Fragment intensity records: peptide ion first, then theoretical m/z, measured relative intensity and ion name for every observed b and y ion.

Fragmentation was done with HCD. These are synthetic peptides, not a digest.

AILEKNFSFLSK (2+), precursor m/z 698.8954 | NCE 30
606.835 100 = y10^2
970.536 63 = y8
728.398 62 = y6
1099.578 59 = y9
185.128 56 = b2
1212.662 56 = y10
347.229 36 = y3
234.145 34 = y2
581.329 27 = y5
550.293 20 = y9^2
147.113 18 = y1
298.213 18 = b3
485.771 14 = y8^2
494.297 12 = y4
663.377 9 = y11^2
427.255 8 = b4
669.393 7 = b6
1163.646 7 = b10
582.327 6 = b10^2

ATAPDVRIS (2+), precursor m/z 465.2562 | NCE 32
343.695 100 = y6^2
686.383 92 = y6
474.303 85 = y4
589.330 46 = y5
757.420 33 = y7
173.092 18 = b2
379.214 8 = y7^2
375.235 3 = y3
858.468 3 = y8

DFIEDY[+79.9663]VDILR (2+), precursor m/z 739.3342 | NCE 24
608.286 100 = y9^2
263.103 91 = b2
1102.482 78 = y8
973.439 65 = y7
376.187 43 = b3
1215.566 24 = y9
288.203 19 = y2
516.314 15 = y4
175.119 14 = y1
615.382 14 = y5
858.412 14 = y6
551.744 13 = y8^2
505.229 10 = b4
401.287 9 = y3
863.286 4 = b6
1077.381 4 = b8
1190.465 4 = b9
681.821 3 = y10^2

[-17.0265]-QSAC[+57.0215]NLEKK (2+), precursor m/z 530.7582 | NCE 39
275.208 100 = y2
147.113 64 = y1
631.377 35 = y5
404.250 30 = y3
396.208 27 = y6^2
517.334 27 = y4
791.408 23 = y6
270.108 20 = b3
657.266 20 = b6
430.139 16 = b4
199.071 13 = b2
431.726 13 = y7^2
544.182 12 = b5
862.445 6 = y7
475.242 5 = y8^2

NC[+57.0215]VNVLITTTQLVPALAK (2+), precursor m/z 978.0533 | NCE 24
499.324 100 = y5
1142.678 73 = y11
1368.846 57 = y13
1255.762 50 = y12
587.261 45 = b5
275.081 24 = b2
1041.630 23 = y10
700.345 22 = b6
374.149 20 = b3
488.192 20 = b4
813.429 20 = b7
598.392 18 = y6
1581.957 18 = y15
940.583 16 = y9
1456.783 16 = b13
1357.714 11 = b12
711.476 10 = y7
839.535 10 = y8
218.150 9 = y2
1467.915 9 = y14
914.476 8 = b8
1681.026 5 = y16
1244.630 4 = b11
331.234 3 = y3
147.113 2 = y1
1015.524 2 = b9
402.271 1 = y4
1116.572 1 = b10
1737.957 1 = b16